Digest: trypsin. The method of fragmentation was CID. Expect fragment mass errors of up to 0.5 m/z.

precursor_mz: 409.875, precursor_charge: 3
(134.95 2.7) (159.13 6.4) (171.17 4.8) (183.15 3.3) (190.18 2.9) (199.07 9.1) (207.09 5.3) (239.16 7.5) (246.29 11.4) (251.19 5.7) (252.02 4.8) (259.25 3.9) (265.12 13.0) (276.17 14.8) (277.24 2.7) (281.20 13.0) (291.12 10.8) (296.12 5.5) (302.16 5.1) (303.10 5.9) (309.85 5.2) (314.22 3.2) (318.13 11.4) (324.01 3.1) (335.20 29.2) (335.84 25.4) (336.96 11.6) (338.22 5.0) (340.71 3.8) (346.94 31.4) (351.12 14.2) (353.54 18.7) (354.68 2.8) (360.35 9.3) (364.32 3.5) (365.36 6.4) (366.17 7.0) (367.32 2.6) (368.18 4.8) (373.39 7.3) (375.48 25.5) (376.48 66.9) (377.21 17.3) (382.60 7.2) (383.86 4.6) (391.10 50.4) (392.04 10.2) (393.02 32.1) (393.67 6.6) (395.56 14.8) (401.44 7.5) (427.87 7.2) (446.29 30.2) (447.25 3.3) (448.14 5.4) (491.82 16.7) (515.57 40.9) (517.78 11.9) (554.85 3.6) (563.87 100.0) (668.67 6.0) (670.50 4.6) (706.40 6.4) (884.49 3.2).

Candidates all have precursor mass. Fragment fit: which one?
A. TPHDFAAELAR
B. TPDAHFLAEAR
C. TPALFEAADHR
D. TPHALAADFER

TPDAHFLAEAR (B). b and y ions matched in the spectrum: 8 for A, 12 for B, 3 for C and 7 for D.

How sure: confident, 99%
Annotation: y(2) = 246.29, y(3) = 375.48, y(4) = 446.29, y(6) = 706.40, y(9) 2+ = 515.57, y(10) 2+ = 563.87, y(10) 3+ = 376.48, b(2) = 199.07, b(3) = 314.22, b(6) 2+ = 335.20, b(9) 2+ = 491.82, a(2) = 171.17, y(4) M+1 = 447.25